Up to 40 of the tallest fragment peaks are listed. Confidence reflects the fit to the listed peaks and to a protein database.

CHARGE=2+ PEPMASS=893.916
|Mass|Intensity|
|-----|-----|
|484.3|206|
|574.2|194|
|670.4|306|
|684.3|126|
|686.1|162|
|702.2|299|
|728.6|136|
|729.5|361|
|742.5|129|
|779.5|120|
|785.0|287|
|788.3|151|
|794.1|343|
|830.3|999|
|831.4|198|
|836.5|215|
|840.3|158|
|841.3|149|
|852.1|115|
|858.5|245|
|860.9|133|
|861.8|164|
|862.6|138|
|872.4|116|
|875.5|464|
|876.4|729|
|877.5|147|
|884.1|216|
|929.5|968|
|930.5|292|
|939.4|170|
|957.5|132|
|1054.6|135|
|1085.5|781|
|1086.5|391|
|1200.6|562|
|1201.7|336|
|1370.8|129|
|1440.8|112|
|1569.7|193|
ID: AEESGLDGVVC[Carbamidomethyl]SVHEAK
Confidence: 0.99
Next best: nothing close
Mods: carbamidomethylation on C11
Bond coverage: 10 of 16
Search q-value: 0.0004
Protein match: Orotidine 5'-phosphate decarboxylase (pyrF, P25971)
Position in protein: 151-167
Neutral mass: 1785.817 Da
Termini: one end was not made by the enzyme
Order taken from the database: A1-E2, G5-L6, G8-V9, S12-V13, H14-E15, A16-K17
Peaks accounted for: y4 484.3, y6 670.4, b7-H2O 684.3, y13 2+ 686.1, b7 702.2, y14 2+ 729.5, y15-H2O 2+ 785.0, y15 2+ 794.1, y7 830.3, y7 13C 831.4, b9-H2O 840.3, y16 2+ or b9 858.5, y8 929.5, y8 13C 930.5, b10-H2O 939.4, b10 957.5, y10 1085.5, y10 13C 1086.5, y11 1200.6, y11 13C 1201.7, y13 1370.8, b14 or y14-NH3 1440.8, b15 1569.7

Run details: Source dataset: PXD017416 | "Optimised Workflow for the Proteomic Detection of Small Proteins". This one is from Bacillus subtilis subsp. subtilis str. 168. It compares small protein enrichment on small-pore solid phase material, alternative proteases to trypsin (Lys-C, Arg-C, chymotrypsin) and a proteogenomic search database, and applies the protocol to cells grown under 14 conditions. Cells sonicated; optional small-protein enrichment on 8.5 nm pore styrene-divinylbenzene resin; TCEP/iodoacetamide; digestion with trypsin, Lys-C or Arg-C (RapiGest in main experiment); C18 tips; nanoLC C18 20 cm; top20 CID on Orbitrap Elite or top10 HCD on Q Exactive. Recorded for this sample: strain: 168 trp+; material: cells (intracellular proteins); extract: Lys-C digest; method: LTQ Orbitrap Elite, CID. Protein digestion was performed with trypsin. Fragmentation mode: CID. Low-resolution MS/MS; allow 0.5 m/z on fragment masses.